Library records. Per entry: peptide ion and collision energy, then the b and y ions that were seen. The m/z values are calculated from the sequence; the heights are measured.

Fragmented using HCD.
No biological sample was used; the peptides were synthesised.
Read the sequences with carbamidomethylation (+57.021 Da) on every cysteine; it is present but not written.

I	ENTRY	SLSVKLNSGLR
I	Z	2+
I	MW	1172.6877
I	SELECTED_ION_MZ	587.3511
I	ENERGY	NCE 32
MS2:
175.1190 | 1100 y1 / 201.1234 | 4099 b2 / 288.1554 | 3601 b3 / 345.2245 | 400 y3 / 387.2238 | 300 b4 / 394.2429 | 3899 y7++ / 432.2565 | 1000 y4 / 443.7771 | 1500 y8++
487.2931 | 6001 y9++ / 515.3188 | 100 b5 / 543.8351 | 1000 y10++ / 546.2994 | 4600 y5 / 628.4028 | 700 b6 / 659.3835 | 10000 y6 / 787.4785 | 8901 y7 / 886.5469 | 2400 y8
973.5789 | 5801 y9

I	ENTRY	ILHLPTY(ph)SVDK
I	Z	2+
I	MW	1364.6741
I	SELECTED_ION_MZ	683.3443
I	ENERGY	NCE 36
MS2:
147.1128 | 2400 y1 / 227.1754 | 200 b2 / 262.1397 | 1801 y2 / 361.2082 | 100 y3 / 364.2343 | 9902 b3 / 445.1888 | 200 y7++ / 448.2402 | 900 y4 / 477.3184 | 1200 b4
570.2603 | 700 y9++ / 626.8023 | 200 y10++ / 691.2698 | 900 y5 / 792.3175 | 900 y6 / 889.3703 | 10000 y7 / 1002.4543 | 2400 y8 / 1139.5133 | 400 y9

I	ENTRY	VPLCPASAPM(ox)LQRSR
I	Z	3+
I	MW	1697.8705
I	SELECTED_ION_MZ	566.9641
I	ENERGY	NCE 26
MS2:
197.1284 | 500 b2 / 310.2125 | 200 b3 / 470.2432 | 600 b4 / 566.7982 | 600 y10++ / 567.2960 | 10000 b5 / 615.3246 | 4500 y11++ / 695.3399 | 2200 y12++ / 751.8820 | 1801 y13++
800.4083 | 500 y14++

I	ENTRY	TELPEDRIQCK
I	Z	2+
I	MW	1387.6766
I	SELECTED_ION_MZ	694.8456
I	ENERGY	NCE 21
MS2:
147.1128 | 400 y1 / 231.0975 | 3799 b2 / 307.1435 | 1400 y2 / 344.1816 | 1899 b3 / 435.2020 | 400 y3 / 523.2584 | 6499 y8++ / 548.2861 | 200 y4 / 570.2770 | 300 b5
579.8004 | 10000 y9++ / 621.7928 | 600 b10++ / 644.3217 | 200 y10++ / 685.3039 | 1700 b6 / 704.3872 | 1801 y5 / 819.4141 | 400 y6 / 948.4567 | 300 y7 / 954.4891 | 500 b8
1045.5095 | 4099 y8 / 1082.5476 | 900 b9 / 1158.5936 | 400 y9 / 1242.5784 | 400 b10

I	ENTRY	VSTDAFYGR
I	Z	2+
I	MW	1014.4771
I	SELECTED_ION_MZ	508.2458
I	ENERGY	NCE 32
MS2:
175.1190 | 800 y1 / 187.1077 | 3301 b2 / 232.1404 | 1400 y2 / 271.6397 | 100 y4++ / 395.2037 | 3899 y3 / 403.1823 | 200 b4 / 415.1956 | 100 y7++ / 542.2722 | 6602 y4
613.3093 | 10000 y5 / 728.3362 | 6699 y6 / 829.3839 | 8599 y7 / 916.4159 | 8501 y8

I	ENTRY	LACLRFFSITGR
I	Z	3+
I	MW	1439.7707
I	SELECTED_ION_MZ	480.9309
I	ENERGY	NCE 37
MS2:
175.1190 | 1700 y1 / 185.1284 | 1000 b2 / 232.1404 | 500 y2 / 333.1881 | 1899 y3 / 345.1591 | 400 b3 / 446.2722 | 800 y4 / 492.2747 | 700 y8++ / 533.3042 | 2400 y5
548.8167 | 1899 y9++ / 614.3443 | 400 b5 / 628.8320 | 7598 y10++ / 664.3506 | 10000 y11++ / 680.3726 | 1600 y6 / 761.4127 | 200 b6 / 827.4410 | 2300 y7 / 995.5131 | 500 b8

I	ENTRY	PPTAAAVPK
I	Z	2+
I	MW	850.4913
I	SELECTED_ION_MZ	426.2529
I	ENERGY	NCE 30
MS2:
147.1128 | 1200 y1 / 195.1128 | 400 b2 / 244.1656 | 10000 y2 / 296.1605 | 700 b3 / 343.2340 | 400 y3 / 367.1976 | 900 b4 / 377.7265 | 5298 y8++ / 438.2347 | 1400 b5
485.3082 | 400 y5 / 509.2718 | 6201 b6 / 556.3453 | 1300 y6 / 608.3402 | 5400 b7 / 657.3930 | 1801 y7 / 754.4457 | 3101 y8

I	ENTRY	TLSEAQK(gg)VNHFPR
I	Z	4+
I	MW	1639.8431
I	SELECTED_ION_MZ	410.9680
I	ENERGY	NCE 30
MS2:
175.1190 | 2200 y1 / 215.1390 | 2600 b2 / 272.1717 | 6401 y2 / 278.6532 | 1400 y4++ / 335.6746 | 1100 y5++ / 385.2088 | 1801 y6++ / 404.2195 | 500 y9+++ / 419.2401 | 5200 y3
431.2137 | 300 b4 / 457.2335 | 700 b11+++ / 476.2444 | 300 y11+++ / 506.2778 | 4800 y7++ / 543.2829 | 300 b9++ / 556.2991 | 2600 y4 / 570.3071 | 1600 y8++ / 605.8256 | 10000 y9++
670.3420 | 6201 y5 / 685.3466 | 1000 b11++ / 713.8629 | 2000 y11++ / 769.4104 | 2900 y6 / 770.4050 | 1300 y12++ / 1011.5483 | 1100 y7